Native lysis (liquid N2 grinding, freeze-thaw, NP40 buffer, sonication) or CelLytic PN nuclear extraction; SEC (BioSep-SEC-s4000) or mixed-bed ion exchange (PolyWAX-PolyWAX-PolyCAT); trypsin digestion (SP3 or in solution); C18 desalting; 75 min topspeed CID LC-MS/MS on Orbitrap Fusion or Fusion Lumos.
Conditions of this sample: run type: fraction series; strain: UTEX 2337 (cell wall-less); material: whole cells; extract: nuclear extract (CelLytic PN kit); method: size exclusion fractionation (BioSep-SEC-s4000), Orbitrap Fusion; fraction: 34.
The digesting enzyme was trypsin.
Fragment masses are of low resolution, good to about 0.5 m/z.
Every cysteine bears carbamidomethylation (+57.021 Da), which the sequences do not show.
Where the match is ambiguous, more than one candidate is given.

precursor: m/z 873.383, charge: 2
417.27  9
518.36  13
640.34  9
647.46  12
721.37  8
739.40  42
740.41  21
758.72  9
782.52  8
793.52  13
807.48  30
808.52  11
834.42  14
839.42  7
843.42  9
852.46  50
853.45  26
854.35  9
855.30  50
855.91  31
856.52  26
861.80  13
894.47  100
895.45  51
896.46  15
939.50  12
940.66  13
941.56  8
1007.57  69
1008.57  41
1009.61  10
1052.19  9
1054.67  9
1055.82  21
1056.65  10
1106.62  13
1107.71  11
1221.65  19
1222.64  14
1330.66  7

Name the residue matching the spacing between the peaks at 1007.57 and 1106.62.
Observed difference: 99.05. Matching residue: valine (V). Residue mass: 99.07.

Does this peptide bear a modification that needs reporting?
Negative.

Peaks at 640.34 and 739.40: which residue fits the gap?
The gap is 99.06, which matches valine (V), residue mass 99.07.

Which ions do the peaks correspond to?
417.27 -> y3 | 518.36 -> y4 | 647.46 -> y5 | 807.48 -> y6 | 894.47 -> y7 | 1007.57 -> y8 | 1106.62 -> y9 | 1221.65 -> y10 | 758.72 -> y12^2 | 640.34 -> b5 | 739.40 -> b6 | 852.46 -> b7 | 939.50 -> b8 | 721.37 -> b6-18 | 834.42 -> b7-18 | 740.41 -> b6+i | 808.52 -> y6+i | 853.45 -> b7+i | 895.45 -> y7+i | 1008.57 -> y8+i | 1107.71 -> y9+i | 1222.64 -> y10+i

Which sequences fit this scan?
DDFFDVISCETLER - 99%

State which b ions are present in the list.
b5, b6, b7 and b8.

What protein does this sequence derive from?
DFDF domain-containing protein (CHLRE_08g378000v5, A0A2K3DHU8), residues 295 to 308.